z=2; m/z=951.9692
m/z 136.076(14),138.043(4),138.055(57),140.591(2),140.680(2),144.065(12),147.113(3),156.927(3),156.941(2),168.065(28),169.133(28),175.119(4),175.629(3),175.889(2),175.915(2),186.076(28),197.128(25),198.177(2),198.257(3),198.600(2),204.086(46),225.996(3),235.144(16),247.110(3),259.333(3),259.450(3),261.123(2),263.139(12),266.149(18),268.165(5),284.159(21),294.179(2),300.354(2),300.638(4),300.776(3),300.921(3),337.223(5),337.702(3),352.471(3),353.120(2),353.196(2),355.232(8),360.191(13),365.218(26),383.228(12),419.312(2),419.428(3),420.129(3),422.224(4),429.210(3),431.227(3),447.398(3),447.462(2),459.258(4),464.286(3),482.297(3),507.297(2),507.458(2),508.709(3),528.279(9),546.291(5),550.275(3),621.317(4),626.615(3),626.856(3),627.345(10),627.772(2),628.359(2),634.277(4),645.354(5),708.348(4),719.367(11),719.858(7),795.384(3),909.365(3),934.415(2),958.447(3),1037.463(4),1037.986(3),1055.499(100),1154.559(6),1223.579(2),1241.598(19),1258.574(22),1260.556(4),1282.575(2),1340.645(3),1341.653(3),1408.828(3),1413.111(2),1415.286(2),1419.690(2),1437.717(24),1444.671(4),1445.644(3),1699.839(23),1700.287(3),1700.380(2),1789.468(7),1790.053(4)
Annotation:
- y10, 1055.499
- HexNAc fragment, 138.055
- HexNAc, 204.086
- int PV-CO, 169.133
- HexNAc-2H2O, 168.065
- HexNAc-H2O, 186.076
- int PV, 197.128
- y14, 1437.717
- Y0, 1699.839
- int PVS, 284.159
- y12, 1241.598
- int PVS-H2O, 266.149
- a2, 235.144
- imm. Y, 136.076
- b3, 360.191
- HexNAc fragment, 144.065
- int PVSV, 383.228
- b2, 263.139
- y14++, 719.367
- b6-H2O, 627.345
- b5-H2O, 528.279
- y11, 1154.559
- b6, 645.354
- b5, 546.291
- int PYSSAQ, 634.277
- y6, 621.317
- y7, 708.348
- b4, 459.258
- y4, 422.224
- y5, 550.275
- y8, 795.384
- y9, 958.447
- y1, 147.113
- y12-H2O, 1223.579
- int YP, 261.123
Likeliest peptide: VYPVSVPYSSAQSTSK + O-linked sugar of composition HexNAc1 (+203.079 Da) (site open)
Probability correct: 0.90
Measured neutral mass: 1901.924 Da

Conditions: In terms of species, the sample is from Homo sapiens. Sample conditions: strain: HEK293; material: cell lysate; extract: GFP-Trap affinity pull-down. The peptides come from proteins digested with trypsin. Acquired on Q Exactive HF-X with HCD.